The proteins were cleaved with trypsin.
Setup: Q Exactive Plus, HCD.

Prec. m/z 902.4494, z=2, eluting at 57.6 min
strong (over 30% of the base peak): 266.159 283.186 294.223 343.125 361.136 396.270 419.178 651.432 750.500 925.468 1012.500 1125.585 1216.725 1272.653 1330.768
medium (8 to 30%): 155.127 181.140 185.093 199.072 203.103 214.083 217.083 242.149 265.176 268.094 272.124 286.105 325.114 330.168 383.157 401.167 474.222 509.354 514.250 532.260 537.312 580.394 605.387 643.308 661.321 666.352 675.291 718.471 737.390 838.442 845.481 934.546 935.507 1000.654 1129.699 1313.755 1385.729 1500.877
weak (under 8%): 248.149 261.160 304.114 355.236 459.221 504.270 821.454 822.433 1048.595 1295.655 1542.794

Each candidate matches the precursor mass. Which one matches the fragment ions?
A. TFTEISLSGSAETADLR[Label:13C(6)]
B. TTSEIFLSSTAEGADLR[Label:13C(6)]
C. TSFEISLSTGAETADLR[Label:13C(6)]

Answer: B

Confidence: 90%
Marked peaks: 181.140: y1, 185.093: b2-18, 203.103: b2, 272.124: b3-18, 294.223: y2, 330.168: internal-SEI, 401.167: b4-18, 419.178: b4, 504.270: a5, 514.250: b5-18, 532.260: b5, 537.312: y5, 661.321: b6-18, 666.352: y6, 737.390: y7, 838.442: y8, 925.468: y9, 1012.500: y10, 1125.585: y11, 1272.653: y12, 1385.729: y13